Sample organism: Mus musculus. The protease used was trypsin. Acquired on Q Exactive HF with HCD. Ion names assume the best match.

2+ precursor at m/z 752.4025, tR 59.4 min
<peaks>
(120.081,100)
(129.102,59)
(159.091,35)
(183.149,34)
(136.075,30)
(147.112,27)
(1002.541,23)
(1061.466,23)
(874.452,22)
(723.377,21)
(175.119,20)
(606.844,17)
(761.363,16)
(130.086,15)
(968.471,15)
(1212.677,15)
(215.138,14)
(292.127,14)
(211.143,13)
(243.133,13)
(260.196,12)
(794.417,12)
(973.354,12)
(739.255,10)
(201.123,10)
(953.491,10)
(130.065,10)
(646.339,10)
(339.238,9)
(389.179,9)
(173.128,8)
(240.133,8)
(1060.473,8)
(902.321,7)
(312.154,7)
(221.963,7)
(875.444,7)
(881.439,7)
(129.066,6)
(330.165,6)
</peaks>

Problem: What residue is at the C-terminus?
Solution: The residue is lysine (K).

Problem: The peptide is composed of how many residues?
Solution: 13 residues in total.

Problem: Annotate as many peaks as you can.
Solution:
147.112,y1
260.196,y2
646.339,y5
761.363,y6
874.452,y7
1002.541,y8
1212.677,y10
606.844,y10^2+
292.127,b3
389.179,b4
129.102,y1-H2O
130.086,y1-NH3
339.238,internal PIK
120.081,imm(F)

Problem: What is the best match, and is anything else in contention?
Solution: SGFPIKLDEEQLK
How sure: 0.99

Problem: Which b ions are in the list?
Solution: b3 and b4.